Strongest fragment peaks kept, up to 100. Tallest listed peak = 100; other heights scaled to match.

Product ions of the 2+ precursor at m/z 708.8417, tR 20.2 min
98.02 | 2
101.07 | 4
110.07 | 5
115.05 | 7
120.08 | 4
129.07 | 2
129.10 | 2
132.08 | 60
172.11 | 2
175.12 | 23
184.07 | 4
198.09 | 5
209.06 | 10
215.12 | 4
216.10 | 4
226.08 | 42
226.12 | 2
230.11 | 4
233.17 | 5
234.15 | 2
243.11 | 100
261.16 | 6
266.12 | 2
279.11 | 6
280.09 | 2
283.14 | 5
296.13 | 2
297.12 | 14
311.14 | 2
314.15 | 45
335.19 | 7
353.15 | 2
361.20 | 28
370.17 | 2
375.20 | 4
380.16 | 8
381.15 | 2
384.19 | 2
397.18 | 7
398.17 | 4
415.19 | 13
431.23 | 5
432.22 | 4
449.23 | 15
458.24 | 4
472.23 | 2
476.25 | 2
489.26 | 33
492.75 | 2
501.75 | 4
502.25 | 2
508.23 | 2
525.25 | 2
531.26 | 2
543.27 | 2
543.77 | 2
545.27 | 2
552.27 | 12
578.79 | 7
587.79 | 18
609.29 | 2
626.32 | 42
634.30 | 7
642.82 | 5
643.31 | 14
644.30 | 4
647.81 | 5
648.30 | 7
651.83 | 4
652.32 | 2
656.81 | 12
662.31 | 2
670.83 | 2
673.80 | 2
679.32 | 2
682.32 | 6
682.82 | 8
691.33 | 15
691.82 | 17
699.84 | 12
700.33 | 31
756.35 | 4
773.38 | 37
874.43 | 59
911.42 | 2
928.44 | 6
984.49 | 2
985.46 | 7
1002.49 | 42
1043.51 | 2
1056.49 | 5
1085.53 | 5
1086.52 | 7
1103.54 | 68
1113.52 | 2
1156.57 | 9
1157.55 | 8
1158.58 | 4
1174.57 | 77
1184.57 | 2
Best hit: NQATQTFHQWR
P(correct): 0.99
PTMs: none | Elemental formula: C62H89N21O18 | Calculated monoisotopic mass: 1415.6694 Da | Mass error: -0.4 ppm | Matched intensity: 72% | From protein: Protein enabled homolog (ENAH, Q8N8S7) | Residues: 71-81 | Organism: Homo sapiens | Precursor neutral mass: 1415.669 Da | Residues the ladder does not order: N1-Q2
Ions assigned:
- imm Q, 101.07
- imm H, 110.07
- imm F, 120.08
- y1, 175.12
- a2, 215.12
- b2-NH3, 226.08
- int TQ, 230.11
- b2, 243.11
- int HQ, 266.12
- b3-H2O, 296.13
- b3-NH3, 297.12
- b3, 314.15
- y2, 361.20
- b4-H2O, 397.18
- b4-NH3, 398.17
- b4, 415.19
- y3-NH3, 472.23
- y3, 489.26
- y7-H2O++, 492.75
- b5-H2O, 525.25
- y8-H2O++, 543.27
- y8-H2O++ isotope, 543.77
- y8++, 552.27
- y9-H2O++, 578.79
- y9++, 587.79
- y4-NH3, 609.29
- y4, 626.32
- y10-H2O++, 642.82
- y10-NH3++, 643.31
- b6, 644.30
- precursor-H2O++, 699.84
- precursor-NH3++, 700.33
- y5, 773.38
- y6, 874.43
- y7-H2O, 984.49
- y7-NH3, 985.46
- y7, 1002.49
- b9, 1056.49
- y8-H2O, 1085.53
- y8, 1103.54
- y9-H2O, 1156.57
- y9-NH3, 1157.55
- y9, 1174.57

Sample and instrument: Species sampled: Homo sapiens. Sample details: run type: fraction series; strain: Hep3B; material: cells; health: hepatocellular carcinoma; method: Q Exactive, data-dependent LC-MS/MS; fraction: fraction 7. MS2 fragmentation method: HCD.